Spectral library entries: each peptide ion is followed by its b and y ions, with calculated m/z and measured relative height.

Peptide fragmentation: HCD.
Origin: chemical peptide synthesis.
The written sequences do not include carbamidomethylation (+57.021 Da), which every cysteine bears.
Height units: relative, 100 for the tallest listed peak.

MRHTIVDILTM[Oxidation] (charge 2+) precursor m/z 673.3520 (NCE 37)
- 166.053;42 (y1)
- 267.101;42 (y2)
- 288.149;5 (b2)
- 320.173;5 (b5(2+))
- 369.708;3 (b6(2+))
- 380.185;3 (y3)
- 425.208;2 (b3)
- 427.221;34 (b7(2+))
- 483.763;3 (b8(2+))
- 526.255;4 (b4)
- 639.340;7 (b5)
- 738.408;7 (b6)
- 853.435;100 (b7)
- 921.496;1 (y8)
- 966.519;20 (b8)
- 1079.603;8 (b9)

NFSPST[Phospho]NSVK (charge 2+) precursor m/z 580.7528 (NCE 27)
- 147.113;15 (y1)
- 262.119;81 (b2)
- 349.151;23 (b3)
- 406.681;23 (y7(2+))
- 447.256;8 (y4)
- 450.197;12 (y8(2+))
- 523.731;6 (y9(2+))
- 812.355;100 (y7)
- 899.387;93 (y8)

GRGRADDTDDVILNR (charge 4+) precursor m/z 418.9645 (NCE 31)
- 175.119;7 (y1)
- 258.169;2 (y4(2+))
- 289.162;7 (y2)
- 307.162;5 (b6(2+))
- 364.675;11 (b7(2+))
- 402.246;32 (y3)
- 415.199;2 (b8(2+))
- 472.713;14 (b9(2+))
- 515.330;20 (y4)
- 530.226;100 (b10(2+))
- 579.760;12 (b11(2+))

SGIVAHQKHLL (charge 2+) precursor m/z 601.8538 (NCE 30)
- 132.102;12 (y1)
- 245.186;14 (y2)
- 258.145;58 (b3)
- 357.213;12 (b4)
- 382.245;28 (y3)
- 388.232;10 (y6(2+))
- 423.751;14 (y7(2+))
- 473.285;35 (y8(2+))
- 479.764;33 (b9(2+))
- 510.340;12 (y4)
- 529.827;9 (y9(2+))
- 536.307;100 (b10(2+))
- 565.309;10 (b6)
- 638.398;12 (y5)
- 693.368;9 (b7)
- 775.457;29 (y6)
- 821.463;15 (b8)
- 846.494;30 (y7)
- 945.563;14 (y8)